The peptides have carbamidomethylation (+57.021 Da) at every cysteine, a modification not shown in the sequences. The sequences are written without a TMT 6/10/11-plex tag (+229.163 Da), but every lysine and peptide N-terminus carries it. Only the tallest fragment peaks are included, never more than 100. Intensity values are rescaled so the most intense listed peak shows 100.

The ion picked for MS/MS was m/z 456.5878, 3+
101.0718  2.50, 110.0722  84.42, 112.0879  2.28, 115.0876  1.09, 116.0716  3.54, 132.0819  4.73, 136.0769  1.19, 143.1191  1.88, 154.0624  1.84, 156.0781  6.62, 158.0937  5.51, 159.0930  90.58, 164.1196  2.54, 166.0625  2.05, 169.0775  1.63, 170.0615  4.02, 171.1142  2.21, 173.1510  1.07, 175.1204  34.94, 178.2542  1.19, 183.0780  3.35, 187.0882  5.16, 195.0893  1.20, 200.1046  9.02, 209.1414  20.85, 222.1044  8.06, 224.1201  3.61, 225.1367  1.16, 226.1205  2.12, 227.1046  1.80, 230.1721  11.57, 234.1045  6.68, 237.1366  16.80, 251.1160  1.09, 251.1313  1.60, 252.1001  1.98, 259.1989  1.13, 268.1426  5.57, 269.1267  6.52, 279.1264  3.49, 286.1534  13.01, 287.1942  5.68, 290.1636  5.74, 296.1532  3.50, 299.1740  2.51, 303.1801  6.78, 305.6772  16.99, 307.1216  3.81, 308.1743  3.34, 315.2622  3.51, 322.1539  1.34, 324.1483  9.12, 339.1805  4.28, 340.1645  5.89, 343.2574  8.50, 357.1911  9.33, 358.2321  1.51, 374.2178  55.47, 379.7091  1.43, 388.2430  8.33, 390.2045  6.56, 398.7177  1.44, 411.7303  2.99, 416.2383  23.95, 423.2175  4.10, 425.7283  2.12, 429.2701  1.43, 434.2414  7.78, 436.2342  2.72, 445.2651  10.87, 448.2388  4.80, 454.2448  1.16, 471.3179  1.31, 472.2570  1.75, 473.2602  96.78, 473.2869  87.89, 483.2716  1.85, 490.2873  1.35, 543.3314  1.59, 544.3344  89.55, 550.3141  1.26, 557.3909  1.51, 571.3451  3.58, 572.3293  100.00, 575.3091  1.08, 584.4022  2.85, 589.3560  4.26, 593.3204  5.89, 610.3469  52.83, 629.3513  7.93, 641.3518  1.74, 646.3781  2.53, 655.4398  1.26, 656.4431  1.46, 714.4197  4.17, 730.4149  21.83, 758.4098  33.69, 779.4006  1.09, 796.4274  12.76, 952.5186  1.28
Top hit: GEGVWHVAQR (confident, 99%)
Mods: only the fixed ones | Elemental formula: C58[13C]4H95N18[15N]O16 | Precursor error: +7.8 ppm | Share of listed intensity explained: 85% | Bonds covered: 9 of 9 | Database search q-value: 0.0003 | Source protein: CO-methylating acetyl-CoA synthase (Dhaf_2797, B8FXA2) | Neutral mass: 1366.742 Da | Cleavage: one end was not made by the enzyme
Explained peaks:
ion	m/z
y(1)	175.1204
y(2)	303.1801
y(3)	374.2178
y(4)	473.2869
y(5)	610.3469
y(5)(2+)	305.6772
y(6)	796.4274
y(6)(2+)	398.7177
y(8)	952.5186
b(1)	287.1942
b(2)	416.2383
b(3)	473.2602
b(4)	572.3293
b(5)	758.4098
b(6)(2+)	448.2388
y(1)-17	158.0937
y(2)-17	286.1534
y(3)-17	357.1911
y(5)-17	593.3204
y(6)-17	779.4006
y(6)-17(2+)	390.2045
a(1)	259.1989
a(2)	388.2430
a(3)	445.2651
a(4)	544.3344
a(5)	730.4149
internal VA-28	143.1191
internal VA	171.1142
internal AQ	200.1046
internal HV-28	209.1414
internal HV	237.1366
internal WH-28	296.1532
internal VAQ	299.1740
internal HVA	308.1743
internal WH	324.1483
internal VWH	423.2175
internal HVAQ	436.2342
immonium Q	101.0718
immonium H	110.0722
immonium R-17	112.0879
immonium W	159.0930
intact tag	230.1721

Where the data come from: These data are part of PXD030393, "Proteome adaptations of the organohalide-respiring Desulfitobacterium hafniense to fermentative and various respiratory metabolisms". Sample: Desulfitobacterium hafniense DCB-2. The sample: strain: DCB-2; material: cells; extract: OFF-Gel peptide fraction; fraction: 10. Proteolytic enzyme: trypsin. Spectra from Orbitrap Fusion Lumos, fragmentation method HCD.